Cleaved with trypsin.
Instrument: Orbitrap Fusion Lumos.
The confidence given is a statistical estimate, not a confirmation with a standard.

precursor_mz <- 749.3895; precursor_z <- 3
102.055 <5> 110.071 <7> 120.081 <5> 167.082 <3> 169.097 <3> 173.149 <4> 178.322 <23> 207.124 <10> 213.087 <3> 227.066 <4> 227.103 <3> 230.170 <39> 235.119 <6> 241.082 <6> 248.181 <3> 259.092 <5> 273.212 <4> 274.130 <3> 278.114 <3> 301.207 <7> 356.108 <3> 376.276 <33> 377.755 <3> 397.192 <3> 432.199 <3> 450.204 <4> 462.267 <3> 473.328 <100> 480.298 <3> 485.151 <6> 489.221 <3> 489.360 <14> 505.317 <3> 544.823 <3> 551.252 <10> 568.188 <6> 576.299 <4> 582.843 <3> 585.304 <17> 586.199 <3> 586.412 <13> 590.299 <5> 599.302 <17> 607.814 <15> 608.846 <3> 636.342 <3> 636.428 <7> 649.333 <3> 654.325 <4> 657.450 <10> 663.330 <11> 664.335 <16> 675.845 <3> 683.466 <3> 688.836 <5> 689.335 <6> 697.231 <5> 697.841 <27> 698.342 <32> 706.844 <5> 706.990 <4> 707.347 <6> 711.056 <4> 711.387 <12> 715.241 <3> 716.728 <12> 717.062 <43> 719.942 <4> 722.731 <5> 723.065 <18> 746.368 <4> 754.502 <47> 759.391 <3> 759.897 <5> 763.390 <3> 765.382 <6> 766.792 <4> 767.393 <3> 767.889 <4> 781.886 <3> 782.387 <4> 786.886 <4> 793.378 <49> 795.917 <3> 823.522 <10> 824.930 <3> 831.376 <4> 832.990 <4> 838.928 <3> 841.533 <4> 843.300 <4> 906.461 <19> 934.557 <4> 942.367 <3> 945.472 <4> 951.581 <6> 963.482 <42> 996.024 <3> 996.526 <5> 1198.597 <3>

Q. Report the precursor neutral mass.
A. Neutral mass = 3 × (m/z − 1.00728) = 2245.147 Da.

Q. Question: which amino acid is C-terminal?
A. K, that is, lysine.

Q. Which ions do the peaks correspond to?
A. 102.055 (immonium E) | 110.071 (immonium H) | 169.097 (int(PA)) | 207.124 (int(PH-CO)) | 230.170 (cleaved tag) | 235.119 (int(PH)) | 273.212 (a1+) | 301.207 (b1+) | 376.276 (y1+) | 377.755 (y5++) | 450.204 (b2+) | 473.328 (y2+) | 544.823 (y8-H3PO4++) | 551.252 (b3+) | 585.304 (y8-NH3++) | 586.412 (y3+) | 590.299 (b9-H2O++) | 599.302 (b9++) | 636.342 (a4+) | 654.325 (b10-H2O++) | 657.450 (y4+) | 663.330 (b10++) | 664.335 (b4+) | 697.841 (b11-H3PO4++) | 698.342 (b11-H3PO4++ 13C) | 716.728 (precursor-H3PO4+++) | 746.368 (b12-H3PO4++) | 754.502 (y5+) | 765.382 (a5+) | 781.886 (b13-H3PO4++) | 782.387 (b13-H3PO4++ 13C) | 793.378 (b5+) | 823.522 (y6-H3PO4+) | 906.461 (b6+) | 945.472 (b7-H2O+) | 951.581 (y7-H3PO4+) | 963.482 (b7+)

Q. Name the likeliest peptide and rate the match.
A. (tmt)-AC(mmts)TLELGPHQS(ph)PALPK(tmt) 99%